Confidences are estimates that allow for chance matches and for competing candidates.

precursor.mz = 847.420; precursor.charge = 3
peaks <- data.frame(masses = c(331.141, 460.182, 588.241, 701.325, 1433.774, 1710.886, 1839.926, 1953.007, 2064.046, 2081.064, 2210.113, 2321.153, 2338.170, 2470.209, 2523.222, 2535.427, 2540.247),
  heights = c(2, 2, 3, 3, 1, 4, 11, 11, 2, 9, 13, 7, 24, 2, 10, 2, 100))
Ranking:
1. AMQEQLENYDFTKFHSLK(+86.04)PK - long shot
2. AMQEQLENYDFTK(+86.04)FHSLKPK - long shot
These differ only in where the modification sits.
Observed mass: 2539.238 Da
Interpreted peaks (best match):
2540.247 → prec
2338.170 → y18
2210.113 → y17
1839.926 → y14
1953.007 → y15
2081.064 → y16
2321.153 → y18-NH3
1710.886 → y13
701.325 → b6
588.241 → b5
331.141 → b3
460.182 → b4
2064.046 → y16-NH3
1433.774 → y11

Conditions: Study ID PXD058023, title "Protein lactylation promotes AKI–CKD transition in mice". The biological source of the sample is Mus musculus. Conditions of this sample: material: kidney. Proteolytic enzyme: trypsin. Instrument | timsTOF Pro. Peaks come from MaxQuant's processed lists, in which most multiply charged fragments are given as 1+.